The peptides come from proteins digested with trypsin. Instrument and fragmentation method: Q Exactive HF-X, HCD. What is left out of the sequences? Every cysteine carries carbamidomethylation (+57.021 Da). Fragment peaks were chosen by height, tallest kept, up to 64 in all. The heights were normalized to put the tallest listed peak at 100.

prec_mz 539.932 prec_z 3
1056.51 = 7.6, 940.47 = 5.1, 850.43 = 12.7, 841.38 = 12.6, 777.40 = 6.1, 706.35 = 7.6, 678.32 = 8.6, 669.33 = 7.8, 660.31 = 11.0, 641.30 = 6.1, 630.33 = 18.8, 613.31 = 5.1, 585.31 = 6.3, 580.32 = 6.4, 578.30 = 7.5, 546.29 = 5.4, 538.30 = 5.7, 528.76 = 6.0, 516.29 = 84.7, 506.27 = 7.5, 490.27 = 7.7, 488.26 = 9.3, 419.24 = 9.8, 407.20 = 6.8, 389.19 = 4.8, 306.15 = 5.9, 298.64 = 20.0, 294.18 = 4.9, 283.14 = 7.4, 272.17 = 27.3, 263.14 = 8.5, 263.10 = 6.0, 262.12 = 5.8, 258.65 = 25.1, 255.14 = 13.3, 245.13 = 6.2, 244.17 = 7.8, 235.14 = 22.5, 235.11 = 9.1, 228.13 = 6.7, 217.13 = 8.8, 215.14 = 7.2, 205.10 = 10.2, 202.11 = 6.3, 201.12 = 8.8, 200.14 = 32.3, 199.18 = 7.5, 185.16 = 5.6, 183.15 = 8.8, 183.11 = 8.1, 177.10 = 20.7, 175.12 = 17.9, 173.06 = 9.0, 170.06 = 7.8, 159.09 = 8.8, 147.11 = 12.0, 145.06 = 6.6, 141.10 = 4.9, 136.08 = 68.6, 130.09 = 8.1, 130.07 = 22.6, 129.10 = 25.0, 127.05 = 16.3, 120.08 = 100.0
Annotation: 175.12 is y1 +R, 272.17 is y2 +P, 419.24 is y3 +F, 516.29 is y4 +P, 258.65 is y4^2+, 630.33 is y5 +N, 777.40 is y6 +F, 940.47 is y7 +Y, 173.06 is b2 +GD, 678.32 is b7, 841.38 is b8 +Y, 255.14 is y2-17, 613.31 is y5-17, 660.31 is b7-18, 145.06 is a2, 183.11 is internal-TV-18, 201.12 is internal-TV, 217.13 is internal-PF-28, 235.14 is internal-VY-28, 245.13 is internal-PF, 262.12 is internal-FN, 263.14 is internal-VY, 306.15 is internal-PAH, 407.20 is internal-PAHT, 506.27 is internal-PAHTV, 669.33 is internal-PAHTVY, 120.08 is imm F, 136.08 is imm Y
Potential peptides:
* GDPAHTVYFNPFPR (confidence 99%)
Mods: none | Elemental formula: C76H104N20O20 | Share of listed intensity explained: 59% | Bonds covered: 8 of 13 | Precursor neutral mass: 1616.774 Da